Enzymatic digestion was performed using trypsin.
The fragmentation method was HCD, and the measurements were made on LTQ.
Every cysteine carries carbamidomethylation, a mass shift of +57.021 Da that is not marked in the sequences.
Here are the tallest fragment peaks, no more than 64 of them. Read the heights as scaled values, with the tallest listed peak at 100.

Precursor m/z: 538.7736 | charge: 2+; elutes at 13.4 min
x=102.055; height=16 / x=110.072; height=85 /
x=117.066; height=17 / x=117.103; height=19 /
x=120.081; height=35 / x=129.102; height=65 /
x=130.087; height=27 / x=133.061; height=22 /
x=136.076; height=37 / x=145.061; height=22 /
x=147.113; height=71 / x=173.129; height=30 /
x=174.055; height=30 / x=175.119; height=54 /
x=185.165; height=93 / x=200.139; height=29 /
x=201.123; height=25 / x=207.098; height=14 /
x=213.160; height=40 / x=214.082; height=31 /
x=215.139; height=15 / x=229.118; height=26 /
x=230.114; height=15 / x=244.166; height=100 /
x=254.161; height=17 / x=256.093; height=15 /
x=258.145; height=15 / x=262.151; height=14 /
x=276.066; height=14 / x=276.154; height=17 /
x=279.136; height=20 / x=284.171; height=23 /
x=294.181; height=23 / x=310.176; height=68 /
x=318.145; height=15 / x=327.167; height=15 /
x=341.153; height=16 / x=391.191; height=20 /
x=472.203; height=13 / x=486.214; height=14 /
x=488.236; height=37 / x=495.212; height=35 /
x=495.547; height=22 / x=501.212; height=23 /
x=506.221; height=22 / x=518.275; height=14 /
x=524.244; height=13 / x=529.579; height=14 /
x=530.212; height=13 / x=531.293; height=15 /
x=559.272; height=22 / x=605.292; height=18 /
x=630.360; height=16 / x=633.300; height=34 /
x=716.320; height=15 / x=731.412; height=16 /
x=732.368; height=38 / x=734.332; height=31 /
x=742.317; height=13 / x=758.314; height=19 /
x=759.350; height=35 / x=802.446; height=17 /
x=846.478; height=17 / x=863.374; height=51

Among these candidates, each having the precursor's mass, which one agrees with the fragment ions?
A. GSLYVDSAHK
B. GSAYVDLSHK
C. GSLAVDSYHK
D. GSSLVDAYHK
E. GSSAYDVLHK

The answer is D, GSSLVDAYHK. Ion matches (b and y): 5 for A, 3 for B, 4 for C, 7 for D and 3 for E.

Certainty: 99%
Ion assignments: 147.113 (y1); 284.171 (y2); 518.275 (y4); 633.300 (y5); 732.368 (y6); 145.061 (b2); 559.272 (b6); 129.102 (y1-18); 130.087 (y1-17); 214.082 (b3-18); 327.167 (b4-18); 117.066 (a2); 110.072 (Imm-H); 136.076 (Imm-Y)